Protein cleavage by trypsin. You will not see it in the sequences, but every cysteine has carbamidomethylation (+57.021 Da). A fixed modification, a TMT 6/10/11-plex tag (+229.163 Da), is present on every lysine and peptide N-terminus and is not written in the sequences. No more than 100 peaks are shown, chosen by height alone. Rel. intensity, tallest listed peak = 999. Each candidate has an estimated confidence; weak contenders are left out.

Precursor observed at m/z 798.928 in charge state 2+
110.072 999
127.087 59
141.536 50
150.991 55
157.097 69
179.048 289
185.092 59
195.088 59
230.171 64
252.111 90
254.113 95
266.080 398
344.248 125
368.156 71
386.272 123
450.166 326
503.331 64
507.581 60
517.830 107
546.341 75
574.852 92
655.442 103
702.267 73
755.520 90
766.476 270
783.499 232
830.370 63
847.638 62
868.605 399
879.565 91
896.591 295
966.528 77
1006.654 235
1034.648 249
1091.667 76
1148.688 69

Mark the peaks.
179.05 y1 | 266.08 y2 | 450.17 y4 | 386.27 b1 | 655.44 b4 | 783.50 b5 | 896.59 b6 | 766.48 b5-NH3 | 879.57 b6-NH3 | 157.10 int(PS-CO) | 185.09 int(PS) | 195.09 int(HG) | 252.11 int(HGG) | 110.07 immonium H | 230.17 cleaved tag

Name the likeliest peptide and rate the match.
{"RVLGQLHGGPSSC": "99%"}